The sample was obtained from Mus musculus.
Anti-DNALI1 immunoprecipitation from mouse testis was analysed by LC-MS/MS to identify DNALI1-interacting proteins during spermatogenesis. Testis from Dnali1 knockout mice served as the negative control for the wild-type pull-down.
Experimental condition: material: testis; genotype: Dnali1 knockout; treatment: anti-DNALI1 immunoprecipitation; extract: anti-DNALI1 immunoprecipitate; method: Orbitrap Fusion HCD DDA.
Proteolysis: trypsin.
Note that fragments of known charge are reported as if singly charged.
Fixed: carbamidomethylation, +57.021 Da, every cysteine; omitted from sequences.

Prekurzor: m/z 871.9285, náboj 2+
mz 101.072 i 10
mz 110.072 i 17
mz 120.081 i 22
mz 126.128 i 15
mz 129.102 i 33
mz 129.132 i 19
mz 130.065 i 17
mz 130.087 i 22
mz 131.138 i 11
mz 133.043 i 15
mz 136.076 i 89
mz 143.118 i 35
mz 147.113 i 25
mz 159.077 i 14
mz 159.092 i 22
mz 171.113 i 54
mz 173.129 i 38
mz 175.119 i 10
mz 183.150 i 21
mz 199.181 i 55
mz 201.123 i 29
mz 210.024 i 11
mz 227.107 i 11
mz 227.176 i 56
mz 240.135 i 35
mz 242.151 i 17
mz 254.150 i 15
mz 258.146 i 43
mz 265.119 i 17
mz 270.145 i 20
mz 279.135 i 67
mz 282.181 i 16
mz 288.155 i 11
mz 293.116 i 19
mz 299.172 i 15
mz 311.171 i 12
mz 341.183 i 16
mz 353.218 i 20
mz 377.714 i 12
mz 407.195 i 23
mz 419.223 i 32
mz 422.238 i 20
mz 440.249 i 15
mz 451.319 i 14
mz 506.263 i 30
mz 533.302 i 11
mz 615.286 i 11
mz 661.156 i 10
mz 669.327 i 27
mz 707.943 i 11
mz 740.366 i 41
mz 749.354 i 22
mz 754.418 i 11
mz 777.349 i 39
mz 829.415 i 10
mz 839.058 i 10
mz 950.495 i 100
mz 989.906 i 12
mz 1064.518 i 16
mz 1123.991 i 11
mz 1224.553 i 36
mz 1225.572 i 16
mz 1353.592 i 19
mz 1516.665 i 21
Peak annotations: 129.102 [y1-H2O+], 130.087 [y1-NH3+], 133.043 [immonium C(cam)], 136.076 [immonium Y], 147.113 [y1+], 199.181 [a2+], 227.176 [b2+], 258.146 [y2-H2O+], 282.181 [internal-PIA], 407.195 [y3+], 506.263 [y4+], 669.327 [y5+], 740.366 [y6+], 950.495 [y8+], 1224.553 [y10+], 1353.592 [y11+], 1516.665 [y12+]
Peptide candidates:
1. LLYECNPIAYVMEK (prob. 0.99)
Modifications: only the fixed ones | Calculated mass: 1741.8419 Da | Precursor error: +0.3 ppm